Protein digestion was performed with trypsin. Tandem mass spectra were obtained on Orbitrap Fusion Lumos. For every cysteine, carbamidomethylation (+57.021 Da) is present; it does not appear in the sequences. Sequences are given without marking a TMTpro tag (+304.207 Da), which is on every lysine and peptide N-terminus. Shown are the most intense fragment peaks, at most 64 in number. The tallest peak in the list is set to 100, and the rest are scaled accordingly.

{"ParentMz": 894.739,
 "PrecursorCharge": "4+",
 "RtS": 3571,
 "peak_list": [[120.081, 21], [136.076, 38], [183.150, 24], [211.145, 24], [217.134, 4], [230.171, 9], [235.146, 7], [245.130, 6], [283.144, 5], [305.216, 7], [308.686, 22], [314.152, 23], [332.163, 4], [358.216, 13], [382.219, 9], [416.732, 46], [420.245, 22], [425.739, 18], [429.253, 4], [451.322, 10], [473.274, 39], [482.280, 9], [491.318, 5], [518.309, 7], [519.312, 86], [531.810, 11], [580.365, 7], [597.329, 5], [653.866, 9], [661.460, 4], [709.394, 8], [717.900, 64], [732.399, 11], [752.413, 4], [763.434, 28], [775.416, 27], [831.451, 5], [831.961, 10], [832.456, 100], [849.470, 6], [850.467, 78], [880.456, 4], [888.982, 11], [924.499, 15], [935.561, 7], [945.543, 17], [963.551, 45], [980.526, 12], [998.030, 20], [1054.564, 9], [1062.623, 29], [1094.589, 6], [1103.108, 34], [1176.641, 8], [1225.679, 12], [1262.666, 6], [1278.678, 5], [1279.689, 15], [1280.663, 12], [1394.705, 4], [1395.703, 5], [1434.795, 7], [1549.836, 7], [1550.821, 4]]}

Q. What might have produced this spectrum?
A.
1. DVPFSIVYFPLFANLNQLGRPSSEEK	0.90

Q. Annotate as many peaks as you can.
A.
* 832.456 = b5-H2O
* 519.312 = b2
* 850.467 = b5
* 717.900 = y10++
* 963.551 = b6
* 136.076 = imm Y
* 1062.623 = b7
* 763.434 = b4
* 211.145 = int PL
* 183.150 = int PL-CO
* 314.152 = int PFS-H2O
* 420.245 = b1
* 120.081 = imm F
* 945.543 = b6-H2O
* 358.216 = int FPL
* 980.526 = y6
* 1225.679 = b8
* 451.322 = y1
* 653.866 = y9++
* 935.561 = a6
* 1434.795 = y10
* 580.365 = y2
* 305.216 = cleaved tag
* 245.130 = int PF
* 597.329 = y8++
* 491.318 = a2
* 332.163 = int PFS
* 429.253 = int PLFA
* 217.134 = int PF-CO